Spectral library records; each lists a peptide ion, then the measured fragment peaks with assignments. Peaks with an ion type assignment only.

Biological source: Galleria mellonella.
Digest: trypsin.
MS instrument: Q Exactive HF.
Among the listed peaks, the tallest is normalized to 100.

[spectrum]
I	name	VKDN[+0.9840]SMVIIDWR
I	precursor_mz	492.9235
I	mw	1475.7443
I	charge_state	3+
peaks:
- pic 300.081 / 3 (internal DN[+0.9840]S-H2O)
- pic 318.093 / 3 (internal DN[+0.9840]S)
- pic 343.198 / 4 (b3)
- pic 344.171 / 6 (y2-NH3)
- pic 361.199 / 100 (y2)
- pic 449.133 / 3 (internal DN[+0.9840]SM)
- pic 458.227 / 4 (b4)
- pic 476.227 / 25 (y3)
- pic 545.256 / 4 (b5)
- pic 589.312 / 32 (y4)
- pic 658.286 / 6 (b6-H2O)
- pic 676.297 / 18 (b6)
- pic 702.397 / 30 (y5)
- pic 747.378 / 3 (a7)
- pic 757.355 / 2 (b7-H2O)
- pic 775.366 / 11 (b7)
- pic 801.462 / 6 (y6)
- pic 888.457 / 2 (b8)
Reliability: 0.98

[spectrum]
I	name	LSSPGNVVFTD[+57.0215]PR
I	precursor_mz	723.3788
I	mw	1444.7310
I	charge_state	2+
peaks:
- pic 201.124 / 10 (b2)
- pic 214.119 / 5 (internal NV)
- pic 224.104 / 11 (internal SPG-H2O)
- pic 242.114 / 6 (internal SPG)
- pic 255.146 / 11 (y2-NH3)
- pic 269.125 / 30 (internal PGN)
- pic 270.149 / 6 (b3-H2O)
- pic 272.172 / 10 (y2)
- pic 356.158 / 8 (internal SPGN)
- pic 368.194 / 28 (internal PGNV)
- pic 444.224 / 10 (y3)
- pic 467.266 / 7 (internal PGNVV)
- pic 545.271 / 22 (y4)
- pic 579.798 / 23 (y10 2+)
- pic 614.316 / 5 (y11-H2O 2+)
- pic 623.315 / 10 (y11 2+)
- pic 692.338 / 81 (y5)
- pic 714.368 / 6 (parent-H2O 2+)
- pic 791.406 / 100 (y6)
- pic 890.472 / 31 (y7)
- pic 1004.520 / 20 (y8)
- pic 1061.544 / 28 (y9)
- pic 1158.594 / 38 (y10)
- pic 1245.632 / 9 (y11)
Reliability: 0.90

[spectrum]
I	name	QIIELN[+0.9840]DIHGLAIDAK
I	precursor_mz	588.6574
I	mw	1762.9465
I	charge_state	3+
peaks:
- pic 214.155 / 68 (a2)
- pic 215.140 / 40 (internal IE-CO)
- pic 218.151 / 92 (y2)
- pic 224.140 / 30 (b2-H2O)
- pic 225.124 / 40 (b2-NH3)
- pic 242.150 / 100 (b2)
- pic 243.134 / 41 (internal IE)
- pic 333.177 / 27 (y3)
- pic 412.736 / 32 (y8 2+)
- pic 466.267 / 18 (b4-H2O)
- pic 469.281 / 15 (y9 2+)
- pic 517.299 / 17 (y5)
- pic 558.793 / 19 (b10-H2O 2+)
- pic 584.305 / 30 (y11 2+)
- pic 640.849 / 32 (y12 2+)
- pic 687.407 / 67 (y7)
- pic 696.368 / 23 (y13-H2O 2+)
- pic 809.405 / 29 (b7-H2O)
- pic 824.463 / 39 (y8)
- pic 1167.600 / 22 (y11)
Reliability: 0.95

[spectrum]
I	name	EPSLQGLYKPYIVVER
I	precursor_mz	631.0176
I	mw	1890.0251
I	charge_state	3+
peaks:
- pic 201.124 / 8 (internal SL)
- pic 209.093 / 9 (b2-H2O)
- pic 233.129 / 7 (internal PY-CO)
- pic 242.151 / 7 (internal LQ)
- pic 261.124 / 8 (internal PY)
- pic 292.166 / 13 (internal YK)
- pic 296.125 / 11 (b3-H2O)
- pic 299.173 / 7 (internal LQG)
- pic 374.208 / 5 (internal PYI)
- pic 381.214 / 13 (y6-NH3 2+)
- pic 403.231 / 7 (y3)
- pic 409.210 / 6 (b4-H2O)
- pic 438.255 / 4 (y7 2+)
- pic 502.301 / 20 (y4)
- pic 594.290 / 11 (b6-H2O)
- pic 615.386 / 15 (y5)
- pic 668.886 / 11 (y11 2+)
- pic 723.910 / 6 (y12-H2O 2+)
- pic 724.408 / 11 (y12-NH3 2+)
- pic 732.916 / 5 (y12 2+)
- pic 778.448 / 11 (y6)
- pic 832.971 / 4 (y14 2+)
- pic 875.500 / 100 (y7)
- pic 1003.600 / 9 (y8)
- pic 1166.663 / 8 (y9)
Reliability: 0.99